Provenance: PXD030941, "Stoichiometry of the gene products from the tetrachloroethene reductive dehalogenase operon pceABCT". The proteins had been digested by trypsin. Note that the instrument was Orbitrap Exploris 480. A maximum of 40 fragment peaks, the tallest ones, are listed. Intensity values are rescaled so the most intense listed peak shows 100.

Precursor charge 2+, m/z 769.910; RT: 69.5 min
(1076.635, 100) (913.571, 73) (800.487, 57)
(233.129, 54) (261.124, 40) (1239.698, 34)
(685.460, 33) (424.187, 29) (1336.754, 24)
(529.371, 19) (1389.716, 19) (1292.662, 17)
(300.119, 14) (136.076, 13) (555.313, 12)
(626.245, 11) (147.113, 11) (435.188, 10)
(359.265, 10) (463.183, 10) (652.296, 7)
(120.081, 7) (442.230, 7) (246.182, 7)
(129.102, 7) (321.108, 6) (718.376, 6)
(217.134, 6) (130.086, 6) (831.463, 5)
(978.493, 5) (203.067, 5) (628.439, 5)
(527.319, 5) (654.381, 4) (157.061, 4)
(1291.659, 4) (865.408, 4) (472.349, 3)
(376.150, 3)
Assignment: SDPYYIDGVGLLVK (99%)
PTMs: none
Chemical formula: C72H111N15O22
Calculated mass: 1537.8028 Da
Share of listed intensity explained: 84%
Peptide ends: one end was not made by the enzyme
Stretches of unproven order: S1-D2
Interpreted peaks: y1-H2O+ (129.10), y1-NH3+ (130.09), Y immonium (136.08), y1+ (147.11), b2+ (203.07), int PY-CO (233.13), y2+ (246.18), int PY (261.12), b3+ (300.12), y3+ (359.27), int DPY (376.15), int PYY (424.19), a4+ (435.19), b4+ (463.18), y4+ (472.35), y5+ (529.37), b5+ (626.25), y6+ (628.44), int PYYID (652.30), y7+ (685.46), y8+ (800.49), y9+ (913.57), y10+ (1076.64), y11+ (1239.70), y12+ (1336.75)